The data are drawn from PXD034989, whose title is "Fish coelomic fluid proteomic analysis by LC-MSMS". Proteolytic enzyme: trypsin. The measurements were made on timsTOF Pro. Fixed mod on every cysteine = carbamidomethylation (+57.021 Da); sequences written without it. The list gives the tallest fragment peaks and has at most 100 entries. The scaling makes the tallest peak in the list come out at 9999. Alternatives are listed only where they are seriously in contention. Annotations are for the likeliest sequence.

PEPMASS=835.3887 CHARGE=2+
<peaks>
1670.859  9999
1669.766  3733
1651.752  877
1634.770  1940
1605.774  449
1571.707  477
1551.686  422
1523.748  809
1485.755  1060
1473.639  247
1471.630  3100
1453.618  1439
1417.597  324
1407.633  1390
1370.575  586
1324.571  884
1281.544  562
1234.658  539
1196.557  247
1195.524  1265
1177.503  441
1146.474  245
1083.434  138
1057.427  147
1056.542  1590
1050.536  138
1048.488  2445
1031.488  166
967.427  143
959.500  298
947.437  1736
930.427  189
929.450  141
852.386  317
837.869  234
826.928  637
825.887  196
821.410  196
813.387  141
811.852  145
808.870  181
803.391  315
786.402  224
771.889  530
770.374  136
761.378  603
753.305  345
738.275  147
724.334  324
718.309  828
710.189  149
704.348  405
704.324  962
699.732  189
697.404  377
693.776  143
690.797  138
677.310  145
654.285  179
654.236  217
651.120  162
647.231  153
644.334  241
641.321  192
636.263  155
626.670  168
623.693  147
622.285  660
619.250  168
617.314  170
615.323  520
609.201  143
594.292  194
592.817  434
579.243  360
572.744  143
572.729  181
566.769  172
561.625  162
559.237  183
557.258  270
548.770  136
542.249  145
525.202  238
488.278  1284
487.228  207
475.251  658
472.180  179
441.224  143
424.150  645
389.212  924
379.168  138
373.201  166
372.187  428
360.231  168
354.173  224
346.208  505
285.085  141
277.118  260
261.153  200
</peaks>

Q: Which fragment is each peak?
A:
y2 +NK 261.153
y3 +Q 389.212
y4 +V 488.278
y5 +E 617.314
y6 +S 704.348
y7 +G 761.378
y9 +EG 947.437
y10 +T 1048.488
y11 +M[Oxidation] 1195.524
y12 +E 1324.571
y13 +F 1471.630
b3 +VVF 346.208
b4 +E 475.251
b5 +M[Oxidation] 622.285
b7 +TE 852.386
b12 1281.544
y3-NH3 372.187
y9-H2O 929.450
y9-NH3 930.427
y11-H2O 1177.503
y12-NH3^2 654.285
y13-CH4SO 1407.633
y13-H2O 1453.618
a5 594.292
parent-CH4SO^2 803.391
parent 1669.766
int FEM[Oxidation] 424.150

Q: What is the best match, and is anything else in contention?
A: VVFEM[Oxidation]TEGGSEVQNK (confident)

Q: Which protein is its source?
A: Angiotensinogen (LOC113112682, A0A6P6QPI0, Carassius auratus), residues 402 to 416; the same sequence is also encoded elsewhere (other genes: 2).